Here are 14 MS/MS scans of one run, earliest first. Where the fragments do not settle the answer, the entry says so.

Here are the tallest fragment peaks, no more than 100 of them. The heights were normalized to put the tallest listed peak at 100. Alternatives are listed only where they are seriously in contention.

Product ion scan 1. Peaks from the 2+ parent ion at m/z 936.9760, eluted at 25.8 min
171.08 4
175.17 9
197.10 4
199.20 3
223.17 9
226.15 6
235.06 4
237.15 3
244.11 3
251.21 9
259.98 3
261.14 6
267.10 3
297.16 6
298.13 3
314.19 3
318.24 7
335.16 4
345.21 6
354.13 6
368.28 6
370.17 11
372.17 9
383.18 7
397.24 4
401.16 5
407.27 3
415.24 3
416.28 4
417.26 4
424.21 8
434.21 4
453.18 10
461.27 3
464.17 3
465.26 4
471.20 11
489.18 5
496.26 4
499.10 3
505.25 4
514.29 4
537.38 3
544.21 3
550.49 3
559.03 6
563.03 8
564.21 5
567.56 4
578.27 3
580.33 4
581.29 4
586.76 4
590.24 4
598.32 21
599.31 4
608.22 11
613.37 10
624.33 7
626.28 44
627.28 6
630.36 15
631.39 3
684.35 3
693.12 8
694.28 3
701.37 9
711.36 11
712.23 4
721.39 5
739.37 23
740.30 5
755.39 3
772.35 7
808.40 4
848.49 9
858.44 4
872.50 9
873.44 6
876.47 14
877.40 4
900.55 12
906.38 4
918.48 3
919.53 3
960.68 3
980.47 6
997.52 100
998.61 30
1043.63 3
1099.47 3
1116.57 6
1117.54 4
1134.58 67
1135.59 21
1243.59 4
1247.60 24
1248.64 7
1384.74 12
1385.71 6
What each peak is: 175.17 y1, 261.14 a4, 335.16 y2, 372.17 b5-18, 416.28 y3-18, 417.26 y3-17, 434.21 y3, 461.27 a6, 471.20 b6-18, 489.18 b6, 598.32 a7, 608.22 b7-18, 613.37 y5-17 or b13-18^2+, 624.33 y11^2+, 626.28 b7, 627.28 b7 isotope, 630.36 y5, 631.39 y5 isotope, 684.35 y6-17, 693.12 y12^2+, 701.37 y6, 711.36 a8, 721.39 b8-18, 739.37 b8, 740.30 b8 isotope, 755.39 y7-17, 772.35 y7, 858.44 b9-18, 876.47 b9, 877.40 b9 isotope, 900.55 y8, 980.47 y9-17, 997.52 y9, 998.61 y9 isotope, 1116.57 y10-18, 1134.58 y10, 1135.59 y10 isotope, 1243.59 b13, 1247.60 y11, 1248.64 y11 isotope, 1384.74 y12, 1385.71 y12 isotope
Possible peptides:
- SGGSTVHIHPQAAPVVC(cam)R [0.99]
Calculated mass: 1871.9424 Da
Source protein: E3 ubiquitin-protein ligase HUWE1 (HUWE1, Q7Z6Z7)
Protein's organism: Homo sapiens

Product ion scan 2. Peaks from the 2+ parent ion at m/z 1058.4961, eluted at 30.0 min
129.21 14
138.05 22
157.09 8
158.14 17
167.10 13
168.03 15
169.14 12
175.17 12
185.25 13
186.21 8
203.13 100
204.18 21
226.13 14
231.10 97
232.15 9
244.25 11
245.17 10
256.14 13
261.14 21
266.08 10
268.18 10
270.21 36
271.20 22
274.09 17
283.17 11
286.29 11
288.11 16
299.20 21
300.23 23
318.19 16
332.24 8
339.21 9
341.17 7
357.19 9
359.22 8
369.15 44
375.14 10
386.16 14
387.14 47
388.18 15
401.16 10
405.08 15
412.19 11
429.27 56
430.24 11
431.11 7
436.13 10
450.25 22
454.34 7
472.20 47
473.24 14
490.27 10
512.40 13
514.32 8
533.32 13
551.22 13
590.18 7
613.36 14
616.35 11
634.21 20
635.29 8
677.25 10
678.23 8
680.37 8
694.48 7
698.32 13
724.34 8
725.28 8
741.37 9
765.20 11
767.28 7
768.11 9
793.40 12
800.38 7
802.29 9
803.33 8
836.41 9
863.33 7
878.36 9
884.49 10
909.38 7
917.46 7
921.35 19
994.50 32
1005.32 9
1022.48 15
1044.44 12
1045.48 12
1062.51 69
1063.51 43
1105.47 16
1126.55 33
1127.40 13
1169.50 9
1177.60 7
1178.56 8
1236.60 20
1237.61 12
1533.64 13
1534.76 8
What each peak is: 129.21 y1-18, 203.13 a2, 231.10 b2, 261.14 y2, 300.23 b3-18, 318.19 b3, 332.24 y3, 387.14 b4-18, 388.18 b4-18 isotope, 405.08 b4, 412.19 y4-17, 429.27 y4, 430.24 y4 isotope, 490.27 a5, 677.25 y6, 1126.55 y10, 1127.40 y10 isotope
Possible peptides:
- MVSSLPSTADPSHQTM(ox)PANK picked at isotope +1 [0.85]
- anything else [0.15]
Calculated mass: 2113.9772 Da
Source protein: SPATS2-like protein (SPATS2L, Q9NUQ6)
Protein's organism: Homo sapiens

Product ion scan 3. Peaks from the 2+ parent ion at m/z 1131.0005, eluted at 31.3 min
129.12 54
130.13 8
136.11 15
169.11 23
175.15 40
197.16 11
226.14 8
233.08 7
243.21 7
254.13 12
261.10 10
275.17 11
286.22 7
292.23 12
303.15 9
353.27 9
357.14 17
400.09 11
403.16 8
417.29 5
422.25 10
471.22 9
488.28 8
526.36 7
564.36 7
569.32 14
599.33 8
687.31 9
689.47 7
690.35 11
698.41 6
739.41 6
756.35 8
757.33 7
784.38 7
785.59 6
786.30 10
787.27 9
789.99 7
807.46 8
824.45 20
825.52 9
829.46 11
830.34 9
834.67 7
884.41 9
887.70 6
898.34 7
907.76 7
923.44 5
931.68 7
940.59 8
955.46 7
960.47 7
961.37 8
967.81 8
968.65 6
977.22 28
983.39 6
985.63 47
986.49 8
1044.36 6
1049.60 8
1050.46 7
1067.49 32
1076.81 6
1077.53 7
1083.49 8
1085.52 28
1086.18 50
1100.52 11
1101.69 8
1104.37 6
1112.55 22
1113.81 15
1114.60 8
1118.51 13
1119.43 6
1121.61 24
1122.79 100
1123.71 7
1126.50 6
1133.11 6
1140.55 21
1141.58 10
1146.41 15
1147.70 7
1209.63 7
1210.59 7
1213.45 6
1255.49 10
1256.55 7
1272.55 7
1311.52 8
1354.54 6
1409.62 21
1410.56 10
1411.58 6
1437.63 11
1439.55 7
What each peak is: 175.15 y1, 275.17 b2-17, 286.22 y2-17, 292.23 b2, 303.15 y2, 417.29 y3, 471.22 b4-17, 488.28 b4, 564.36 y4, 807.46 y6-17 or y12^2+, 824.45 y6, 825.52 y6 isotope, 961.37 y7, 985.63 y15^2+, 1049.60 y16^2+, 1112.55 a9, 1121.61 y8, 1140.55 b9, 1141.58 b9 isotope, 1255.49 y9-17, 1256.55 y9-17 isotope, 1354.54 y10-17, 1409.62 a11, 1437.63 b11
Possible peptides:
- YKPVC(cam)NQVEC(cam)HPYFNQR, carrying a sodium ion in place of a proton (+21.982 Da) at an undetermined site [0.90]

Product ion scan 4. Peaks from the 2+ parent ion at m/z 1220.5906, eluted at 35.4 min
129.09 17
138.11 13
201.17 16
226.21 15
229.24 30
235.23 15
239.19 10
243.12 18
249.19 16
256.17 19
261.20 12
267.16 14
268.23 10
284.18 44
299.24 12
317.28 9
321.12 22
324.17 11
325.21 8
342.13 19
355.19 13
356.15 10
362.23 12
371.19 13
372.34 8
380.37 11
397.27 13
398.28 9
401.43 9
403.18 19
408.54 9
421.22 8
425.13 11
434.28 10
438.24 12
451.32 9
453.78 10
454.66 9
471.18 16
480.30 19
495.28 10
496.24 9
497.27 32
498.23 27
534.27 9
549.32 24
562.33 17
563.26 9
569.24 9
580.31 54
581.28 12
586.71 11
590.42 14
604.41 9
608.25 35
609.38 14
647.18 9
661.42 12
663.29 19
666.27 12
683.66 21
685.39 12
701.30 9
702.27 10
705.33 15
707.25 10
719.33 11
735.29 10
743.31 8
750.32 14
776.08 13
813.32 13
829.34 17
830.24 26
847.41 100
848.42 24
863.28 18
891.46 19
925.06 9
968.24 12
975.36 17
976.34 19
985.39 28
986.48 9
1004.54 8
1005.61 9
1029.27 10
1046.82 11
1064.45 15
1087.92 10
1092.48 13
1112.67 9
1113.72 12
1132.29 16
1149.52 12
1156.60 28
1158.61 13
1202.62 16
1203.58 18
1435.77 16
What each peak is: 129.09 y1-18, 201.17 a2, 229.24 b2, 261.20 y2, 324.17 b3-18, 342.13 b3, 371.19 y3-18, 471.18 b4, 549.32 y4, 580.31 a5, 608.25 b5, 609.38 b5 isotope, 663.29 y5, 705.33 b6, 750.32 y6, 829.34 y7-18, 847.41 y7, 848.42 y7 isotope, 891.46 b7, 975.36 y8, 1004.54 b8, 1149.52 y10, 1158.61 b10-18, 1435.77 y13
Possible peptides:
- EVLEHPWITANSSKPSNC(cam)QNK picked at isotope +1 [0.99]
Calculated mass: 2438.1649 Da
Source protein: Aurora kinase A (AURKA, O14965)
Protein's organism: Homo sapiens

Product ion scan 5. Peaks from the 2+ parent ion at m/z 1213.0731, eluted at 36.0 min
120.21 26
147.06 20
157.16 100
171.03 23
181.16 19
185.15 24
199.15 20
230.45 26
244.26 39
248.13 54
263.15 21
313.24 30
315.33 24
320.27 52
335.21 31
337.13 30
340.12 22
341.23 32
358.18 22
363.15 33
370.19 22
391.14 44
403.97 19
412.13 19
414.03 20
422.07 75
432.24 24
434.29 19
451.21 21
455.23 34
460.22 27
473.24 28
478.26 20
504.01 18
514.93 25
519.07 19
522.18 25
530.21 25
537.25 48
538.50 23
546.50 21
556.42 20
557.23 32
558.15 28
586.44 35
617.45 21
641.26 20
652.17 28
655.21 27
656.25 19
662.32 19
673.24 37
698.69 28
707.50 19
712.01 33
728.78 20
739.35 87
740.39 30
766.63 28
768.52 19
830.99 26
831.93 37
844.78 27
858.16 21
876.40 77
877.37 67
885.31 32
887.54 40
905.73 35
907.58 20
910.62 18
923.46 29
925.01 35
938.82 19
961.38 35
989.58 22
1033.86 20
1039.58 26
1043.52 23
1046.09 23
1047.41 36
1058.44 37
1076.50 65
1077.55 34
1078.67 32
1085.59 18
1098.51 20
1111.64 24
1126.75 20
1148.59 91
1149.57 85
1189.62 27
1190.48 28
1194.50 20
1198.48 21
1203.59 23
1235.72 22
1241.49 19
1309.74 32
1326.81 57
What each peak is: 120.21 Imm-F, 147.06 y1, 157.16 a2, 185.15 b2, 248.13 y2, 335.21 y3, 537.25 y5, 557.23 b6-18, 652.17 y6, 662.32 b7, 739.35 y7, 740.39 y7 isotope, 876.40 y8, 961.38 b10, 989.58 y9 or y19^2+, 1076.50 y10, 1077.55 y10 isotope, 1098.51 b11, 1189.62 y11, 1203.59 precursor-18^2+, 1235.72 b12, 1326.81 y12
Possible peptides:
- AIFDGASTPTHHLSLHSDDSSTK picked at isotope +1 [0.99]
Calculated mass: 2423.1353 Da
Source protein: Cerebral cavernous malformations 2 protein (CCM2, Q9BSQ5)
Protein's organism: Homo sapiens

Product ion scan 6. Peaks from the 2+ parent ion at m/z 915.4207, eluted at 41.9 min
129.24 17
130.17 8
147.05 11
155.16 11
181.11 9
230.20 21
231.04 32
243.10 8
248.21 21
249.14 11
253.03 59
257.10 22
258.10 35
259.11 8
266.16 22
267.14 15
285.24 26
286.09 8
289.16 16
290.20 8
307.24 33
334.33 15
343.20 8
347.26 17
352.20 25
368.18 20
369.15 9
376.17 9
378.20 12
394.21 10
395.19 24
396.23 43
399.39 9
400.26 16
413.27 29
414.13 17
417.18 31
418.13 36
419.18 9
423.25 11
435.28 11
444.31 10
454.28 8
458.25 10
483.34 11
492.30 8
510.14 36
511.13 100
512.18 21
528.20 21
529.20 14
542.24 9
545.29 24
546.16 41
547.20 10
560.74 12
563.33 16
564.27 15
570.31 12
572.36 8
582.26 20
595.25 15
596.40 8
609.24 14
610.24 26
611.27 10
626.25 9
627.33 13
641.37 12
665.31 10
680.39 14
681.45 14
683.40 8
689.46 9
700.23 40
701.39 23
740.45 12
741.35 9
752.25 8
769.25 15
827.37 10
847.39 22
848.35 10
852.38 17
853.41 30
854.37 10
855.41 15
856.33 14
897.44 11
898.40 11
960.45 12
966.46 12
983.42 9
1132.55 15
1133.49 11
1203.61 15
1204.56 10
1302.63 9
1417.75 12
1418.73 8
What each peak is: 147.05 y1, 248.21 a2, 258.10 b2-18, 289.16 y2-18, 307.24 y2, 395.19 b3-18, 396.23 b3-17, 413.27 b3, 417.18 y3-18, 418.13 y3-17, 419.18 y3-17 isotope, 435.28 y3, 510.14 b4-18, 511.13 b4-17, 512.18 b4-17 isotope, 528.20 b4, 545.29 y4-18, 546.16 y4-17, 547.20 y4-17 isotope, 563.33 y4, 609.24 b5-18, 610.24 b5-17, 611.27 b5-17 isotope, 627.33 b5, 680.39 b6-18, 700.23 y5, 701.39 y5 isotope, 847.39 y6, 848.35 y6 isotope, 852.38 b8-18, 853.41 b8-17, 854.37 b8-17 isotope, 960.45 y7, 966.46 b9-17, 983.42 b9, 1132.55 y9, 1133.49 y9 isotope, 1203.61 y10, 1204.56 y10 isotope, 1302.63 y11, 1417.75 y12, 1418.73 y12 isotope
Possible peptides:
- QFHDVAGDIFHQQC(cam)K [0.99]
Calculated mass: 1828.8315 Da
Source protein: Glucose-6-phosphate 1-dehydrogenase (G6PD, P11413)
Protein's organism: Homo sapiens

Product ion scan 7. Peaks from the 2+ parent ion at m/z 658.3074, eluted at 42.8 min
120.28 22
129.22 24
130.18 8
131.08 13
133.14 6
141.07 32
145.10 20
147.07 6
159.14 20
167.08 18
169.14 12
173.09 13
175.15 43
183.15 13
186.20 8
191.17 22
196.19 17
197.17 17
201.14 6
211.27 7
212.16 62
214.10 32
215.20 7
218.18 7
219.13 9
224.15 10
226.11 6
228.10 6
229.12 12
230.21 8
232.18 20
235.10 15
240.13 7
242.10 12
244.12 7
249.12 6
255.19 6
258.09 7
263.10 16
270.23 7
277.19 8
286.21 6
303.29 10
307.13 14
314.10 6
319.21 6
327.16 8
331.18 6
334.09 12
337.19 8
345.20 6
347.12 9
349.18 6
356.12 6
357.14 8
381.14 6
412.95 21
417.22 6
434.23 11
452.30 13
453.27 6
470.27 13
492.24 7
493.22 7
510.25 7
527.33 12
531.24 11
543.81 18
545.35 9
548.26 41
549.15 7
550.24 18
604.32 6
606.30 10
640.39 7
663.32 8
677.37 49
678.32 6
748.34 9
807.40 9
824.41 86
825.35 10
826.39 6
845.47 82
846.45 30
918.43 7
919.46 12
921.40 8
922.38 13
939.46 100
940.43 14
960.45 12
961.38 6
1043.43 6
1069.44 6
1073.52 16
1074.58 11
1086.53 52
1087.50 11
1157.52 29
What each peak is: 131.08 a2, 141.07 b2-18, 159.14 b2, 175.15 y1, 212.16 b3-18, 286.21 y2-17, 303.29 y2, 349.18 a4, 412.95 y6^2+, 417.22 y3-17, 434.23 y3, 470.27 y7^2+, 492.24 b5, 543.81 y8^2+, 548.26 y4, 549.15 y4 isotope, 677.37 y5, 678.32 y5 isotope, 807.40 y6-17, 824.41 y6, 825.35 y6 isotope, 921.40 y7-18, 939.46 y7, 940.43 y7 isotope, 1069.44 y8-17, 1086.53 y8, 1087.50 y8 isotope, 1157.52 y9
Possible peptides:
- GTAFDFENMKR [0.99]
Calculated mass: 1314.6027 Da
Source protein: Rab GDP dissociation inhibitor alpha (GDI1, P31150)
Protein's organism: Homo sapiens

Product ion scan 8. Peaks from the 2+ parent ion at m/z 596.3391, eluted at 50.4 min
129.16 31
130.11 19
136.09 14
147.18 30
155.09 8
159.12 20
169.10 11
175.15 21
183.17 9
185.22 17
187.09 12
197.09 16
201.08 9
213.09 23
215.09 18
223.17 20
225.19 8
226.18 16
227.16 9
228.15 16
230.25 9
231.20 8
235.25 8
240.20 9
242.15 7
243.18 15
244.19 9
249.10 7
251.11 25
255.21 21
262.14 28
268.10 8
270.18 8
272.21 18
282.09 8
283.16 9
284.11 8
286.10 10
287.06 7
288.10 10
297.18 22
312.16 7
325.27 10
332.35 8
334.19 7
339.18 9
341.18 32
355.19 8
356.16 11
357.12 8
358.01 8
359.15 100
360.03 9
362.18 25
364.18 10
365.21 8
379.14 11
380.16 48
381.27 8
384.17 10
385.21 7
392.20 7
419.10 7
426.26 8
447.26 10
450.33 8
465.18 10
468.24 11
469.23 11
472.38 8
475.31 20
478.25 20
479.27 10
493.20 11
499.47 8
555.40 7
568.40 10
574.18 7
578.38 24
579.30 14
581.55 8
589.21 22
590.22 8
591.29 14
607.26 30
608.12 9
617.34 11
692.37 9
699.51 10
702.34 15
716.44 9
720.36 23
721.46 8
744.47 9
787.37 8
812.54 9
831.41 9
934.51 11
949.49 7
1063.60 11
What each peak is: 129.16 y1-18, 147.18 y1, 215.09 a2, 225.19 b2-18, 243.18 b2, 262.14 y2, 341.18 y3-18, 359.15 y3, 360.03 y3 isotope, 362.18 b3-18, 380.16 b3, 381.27 b3 isotope, 472.38 y4, 475.31 b4-18 or y8^2+, 493.20 b4, 607.26 b5, 608.12 b5 isotope, 699.51 y6, 702.34 b6-18, 720.36 b6, 721.46 b6 isotope, 812.54 y7, 949.49 y8
Possible peptides:
- ELHINLIPN(deam)K [0.99]
Calculated mass: 1190.6659 Da

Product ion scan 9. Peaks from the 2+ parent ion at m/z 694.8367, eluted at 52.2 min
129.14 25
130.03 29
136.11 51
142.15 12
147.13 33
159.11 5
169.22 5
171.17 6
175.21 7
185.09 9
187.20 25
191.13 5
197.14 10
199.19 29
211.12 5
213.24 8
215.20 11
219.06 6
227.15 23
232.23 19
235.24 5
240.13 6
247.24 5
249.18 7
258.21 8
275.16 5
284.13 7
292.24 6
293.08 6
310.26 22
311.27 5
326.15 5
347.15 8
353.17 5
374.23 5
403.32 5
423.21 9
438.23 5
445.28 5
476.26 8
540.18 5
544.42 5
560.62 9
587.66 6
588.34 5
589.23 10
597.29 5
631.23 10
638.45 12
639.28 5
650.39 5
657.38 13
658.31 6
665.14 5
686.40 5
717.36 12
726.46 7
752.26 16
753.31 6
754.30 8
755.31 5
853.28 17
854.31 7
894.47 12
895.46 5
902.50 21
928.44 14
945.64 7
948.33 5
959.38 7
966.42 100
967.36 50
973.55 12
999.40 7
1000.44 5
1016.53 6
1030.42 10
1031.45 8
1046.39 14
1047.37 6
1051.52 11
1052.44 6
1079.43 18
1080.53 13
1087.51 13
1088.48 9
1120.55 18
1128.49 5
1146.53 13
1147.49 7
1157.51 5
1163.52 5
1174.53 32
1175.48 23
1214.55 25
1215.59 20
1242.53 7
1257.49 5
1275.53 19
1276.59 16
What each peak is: 129.14 y1-18, 130.03 y1-17, 136.11 Imm-Y, 147.13 y1, 187.20 a2, 197.14 b2-18, 215.20 b2, 284.13 b3-18, 292.24 y2-18, 293.08 y2-17, 310.26 y2, 423.21 y3, 438.23 b5-18, 638.45 y11^2+, 657.38 y5, 658.31 y5 isotope, 948.33 b9-18, 966.42 b9, 967.36 b9 isotope, 1030.42 y8, 1051.52 a10, 1079.43 b10, 1080.53 b10 isotope, 1087.51 y9, 1088.48 y9 isotope, 1157.51 y10-17, 1174.53 y10, 1175.48 y10 isotope, 1214.55 a11, 1242.53 b11, 1257.49 y11-18, 1275.53 y11, 1276.59 y11 isotope
Possible peptides:
- ITSGPFEPDLYK plus a sodium ion in place of a proton (+21.982 Da), site not determined [0.90]
Source protein: Proliferation-associated protein 2G4 (PA2G4, Q9UQ80)
Protein's organism: Homo sapiens

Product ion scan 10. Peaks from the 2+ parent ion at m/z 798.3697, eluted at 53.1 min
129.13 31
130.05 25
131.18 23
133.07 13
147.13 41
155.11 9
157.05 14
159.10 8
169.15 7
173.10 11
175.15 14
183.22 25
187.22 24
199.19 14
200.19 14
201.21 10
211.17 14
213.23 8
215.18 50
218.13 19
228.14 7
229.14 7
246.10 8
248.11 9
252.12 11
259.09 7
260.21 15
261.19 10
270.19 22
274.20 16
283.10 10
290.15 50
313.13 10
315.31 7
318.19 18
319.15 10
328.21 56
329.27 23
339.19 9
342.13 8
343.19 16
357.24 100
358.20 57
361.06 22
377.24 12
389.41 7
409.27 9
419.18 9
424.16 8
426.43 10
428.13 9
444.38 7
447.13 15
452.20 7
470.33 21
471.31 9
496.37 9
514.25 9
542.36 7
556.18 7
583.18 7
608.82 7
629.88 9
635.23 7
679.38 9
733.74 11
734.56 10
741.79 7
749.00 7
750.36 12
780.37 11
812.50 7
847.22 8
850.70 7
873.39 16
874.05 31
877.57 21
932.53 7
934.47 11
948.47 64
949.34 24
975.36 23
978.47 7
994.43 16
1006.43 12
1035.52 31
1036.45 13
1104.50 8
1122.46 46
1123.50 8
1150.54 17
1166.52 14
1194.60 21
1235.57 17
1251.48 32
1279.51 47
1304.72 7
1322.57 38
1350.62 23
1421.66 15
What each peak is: 129.13 y1-18, 147.13 y1, 218.13 y2, 246.10 a2, 274.20 b2, 343.19 b3-18, 361.06 b3, 741.79 y12^2+, 975.36 y8, 1104.50 y9-18, 1122.46 y9, 1123.50 y9 isotope, 1150.54 b9, 1235.57 y10, 1279.51 b10, 1322.57 y11
Possible peptides:
- LC(cam)SLFYTNEEVAK, carrying a sodium ion in place of a proton (+21.982 Da) at an undetermined site [0.90]
Source protein: Matrin-3 (MATR3, P43243)
Protein's organism: Homo sapiens

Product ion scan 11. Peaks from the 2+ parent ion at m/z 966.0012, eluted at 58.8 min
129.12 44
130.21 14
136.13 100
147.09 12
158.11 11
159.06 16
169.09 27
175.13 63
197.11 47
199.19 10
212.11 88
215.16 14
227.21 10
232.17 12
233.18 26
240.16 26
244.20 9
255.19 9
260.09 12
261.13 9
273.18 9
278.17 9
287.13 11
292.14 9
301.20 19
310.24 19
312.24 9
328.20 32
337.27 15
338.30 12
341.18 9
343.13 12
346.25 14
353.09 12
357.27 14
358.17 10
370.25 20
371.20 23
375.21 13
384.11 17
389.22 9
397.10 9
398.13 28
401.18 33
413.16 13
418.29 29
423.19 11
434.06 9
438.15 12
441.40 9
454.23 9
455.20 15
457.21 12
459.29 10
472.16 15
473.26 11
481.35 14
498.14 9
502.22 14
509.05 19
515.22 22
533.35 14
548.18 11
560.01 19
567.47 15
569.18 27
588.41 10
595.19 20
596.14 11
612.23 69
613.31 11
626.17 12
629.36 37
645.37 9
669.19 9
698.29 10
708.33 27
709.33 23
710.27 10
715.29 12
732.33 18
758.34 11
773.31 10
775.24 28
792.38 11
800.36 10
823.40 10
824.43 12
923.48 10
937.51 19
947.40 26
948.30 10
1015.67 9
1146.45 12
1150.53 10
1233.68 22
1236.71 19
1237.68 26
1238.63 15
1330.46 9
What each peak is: 129.12 y1-18, 147.09 y1, 240.16 b2-18, 260.09 y2, 337.27 b3-18, 371.20 y3-18, 389.22 y3, 454.23 b4, 502.22 y4, 698.29 b6, 715.29 y6, 1015.67 y9, 1146.45 y10, 1233.68 y11
Possible peptides:
- EKPVMISMGNENVLEIK [0.90]
Calculated mass: 1929.9904 Da
Source protein: Hepatocyte growth factor receptor (MET, P08581)
Protein's organism: Homo sapiens

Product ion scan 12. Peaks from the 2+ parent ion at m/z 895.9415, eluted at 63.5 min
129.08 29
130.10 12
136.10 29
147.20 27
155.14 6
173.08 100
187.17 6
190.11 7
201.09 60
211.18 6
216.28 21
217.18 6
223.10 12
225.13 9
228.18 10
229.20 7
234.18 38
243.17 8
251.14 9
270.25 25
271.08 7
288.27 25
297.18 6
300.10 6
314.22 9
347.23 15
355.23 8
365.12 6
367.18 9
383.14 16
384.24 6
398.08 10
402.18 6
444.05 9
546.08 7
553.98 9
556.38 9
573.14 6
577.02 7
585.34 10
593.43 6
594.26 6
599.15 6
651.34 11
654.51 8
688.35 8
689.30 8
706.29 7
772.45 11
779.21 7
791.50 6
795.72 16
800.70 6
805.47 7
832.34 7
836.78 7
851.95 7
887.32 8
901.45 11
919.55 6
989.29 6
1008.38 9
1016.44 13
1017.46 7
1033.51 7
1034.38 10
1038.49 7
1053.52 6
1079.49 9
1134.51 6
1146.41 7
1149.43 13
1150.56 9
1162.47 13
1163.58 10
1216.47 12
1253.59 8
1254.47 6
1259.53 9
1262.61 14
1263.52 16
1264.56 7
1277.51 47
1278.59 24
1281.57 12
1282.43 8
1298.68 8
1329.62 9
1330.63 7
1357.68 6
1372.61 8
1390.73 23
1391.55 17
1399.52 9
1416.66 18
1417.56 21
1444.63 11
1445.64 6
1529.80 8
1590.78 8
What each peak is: none
Possible peptides: none found

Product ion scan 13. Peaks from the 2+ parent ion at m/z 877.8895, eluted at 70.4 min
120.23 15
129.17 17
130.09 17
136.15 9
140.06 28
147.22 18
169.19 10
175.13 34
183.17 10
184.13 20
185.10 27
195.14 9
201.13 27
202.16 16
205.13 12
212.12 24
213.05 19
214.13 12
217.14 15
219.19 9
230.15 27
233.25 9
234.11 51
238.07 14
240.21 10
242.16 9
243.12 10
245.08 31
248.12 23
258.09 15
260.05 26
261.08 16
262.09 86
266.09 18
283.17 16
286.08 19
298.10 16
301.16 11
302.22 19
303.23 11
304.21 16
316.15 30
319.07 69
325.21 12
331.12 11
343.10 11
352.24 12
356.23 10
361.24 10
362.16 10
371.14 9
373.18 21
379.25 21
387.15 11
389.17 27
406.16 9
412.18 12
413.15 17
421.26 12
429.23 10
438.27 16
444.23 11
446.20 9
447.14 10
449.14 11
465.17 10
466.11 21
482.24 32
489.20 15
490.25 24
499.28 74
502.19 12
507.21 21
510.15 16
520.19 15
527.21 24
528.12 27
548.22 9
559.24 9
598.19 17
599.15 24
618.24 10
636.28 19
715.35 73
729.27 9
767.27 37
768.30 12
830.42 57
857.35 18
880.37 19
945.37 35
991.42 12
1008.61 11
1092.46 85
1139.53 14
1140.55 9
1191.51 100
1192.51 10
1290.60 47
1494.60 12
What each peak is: 129.17 y1-18, 130.09 y1-17, 147.22 y1, 212.12 b2-18, 230.15 b2, 248.12 y2, 283.17 b3-18, 301.16 b3, 361.24 y3-18, 379.25 y3, 412.18 b4-18, 413.15 b4-17, 489.20 y4-18, 490.25 y4-17, 507.21 y4, 527.21 b5-18, 528.12 b5-17, 598.19 b6-18, 599.15 b6-17, 636.28 y5, 729.27 b7-18, 767.27 y6, 768.30 y6 isotope, 857.35 b8-18, 880.37 y7, 991.42 y8-17, 1008.61 y8, 1139.53 y9, 1140.55 y9 isotope
Possible peptides:
- QTAEDAMQIMEQMTK [0.99]
Calculated mass: 1753.7685 Da
Source protein: CAP-Gly domain-containing linker protein 1 (CLIP1, P30622)
Protein's organism: Homo sapiens

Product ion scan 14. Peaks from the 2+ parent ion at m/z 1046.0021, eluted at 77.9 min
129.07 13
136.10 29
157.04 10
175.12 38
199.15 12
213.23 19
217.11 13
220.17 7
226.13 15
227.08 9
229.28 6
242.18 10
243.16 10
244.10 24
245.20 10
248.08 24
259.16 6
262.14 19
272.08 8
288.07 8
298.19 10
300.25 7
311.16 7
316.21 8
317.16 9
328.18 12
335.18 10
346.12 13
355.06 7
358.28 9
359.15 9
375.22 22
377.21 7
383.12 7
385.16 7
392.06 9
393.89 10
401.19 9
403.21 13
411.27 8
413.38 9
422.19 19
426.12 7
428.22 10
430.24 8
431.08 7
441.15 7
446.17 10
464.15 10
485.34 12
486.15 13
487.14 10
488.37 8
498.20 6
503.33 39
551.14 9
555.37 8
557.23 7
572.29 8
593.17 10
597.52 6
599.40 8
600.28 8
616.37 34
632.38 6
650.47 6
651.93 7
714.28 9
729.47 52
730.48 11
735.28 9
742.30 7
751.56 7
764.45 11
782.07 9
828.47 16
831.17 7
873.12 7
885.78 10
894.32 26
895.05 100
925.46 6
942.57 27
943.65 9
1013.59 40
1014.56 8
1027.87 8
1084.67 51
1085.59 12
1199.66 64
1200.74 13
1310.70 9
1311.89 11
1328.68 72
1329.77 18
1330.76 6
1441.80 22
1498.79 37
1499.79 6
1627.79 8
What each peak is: 157.04 y1-18, 175.12 y1, 220.17 a2, 244.10 y2-18, 248.08 b2, 262.14 y2, 317.16 b3-18, 335.18 b3, 358.28 y3-17, 375.22 y3, 446.17 b4-18, 464.15 b4, 485.34 y4-18, 503.33 y4, 593.17 b5, 599.40 y5-17, 600.28 y11^2+, 616.37 y5, 729.47 y6, 730.48 y6 isotope, 735.28 a7, 828.47 y7, 925.46 y8-17, 942.57 y8, 943.65 y8 isotope, 1013.59 y9, 1014.56 y9 isotope, 1084.67 y10, 1085.59 y10 isotope, 1199.66 y11, 1200.74 y11 isotope, 1310.70 y12-18, 1328.68 y12, 1329.77 y12 isotope, 1441.80 y13, 1498.79 y14, 1499.79 y14 isotope, 1627.79 y15
Possible peptides:
- SC(cam)SEEGLEDAANVLLQLSR [0.99]
Calculated mass: 2089.9950 Da
Source protein: E3 ubiquitin-protein ligase HUWE1 (HUWE1, Q7Z6Z7)
Protein's organism: Homo sapiens

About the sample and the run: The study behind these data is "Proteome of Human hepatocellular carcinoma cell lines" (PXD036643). The sample was sourced from Homo sapiens. Conditions of this sample: run type: fraction series; strain: HCCLM3; material: cultured cells; health: hepatocellular carcinoma; medium: DMEM with 10% fetal bovine serum; extract: whole-cell lysate tryptic peptides, high-pH reversed-phase fractionated; fraction: 4. Proteolysis was carried out with trypsin. Data were collected with HCD fragmentation on Q Exactive HF. Fragment tolerance: 0.5 m/z.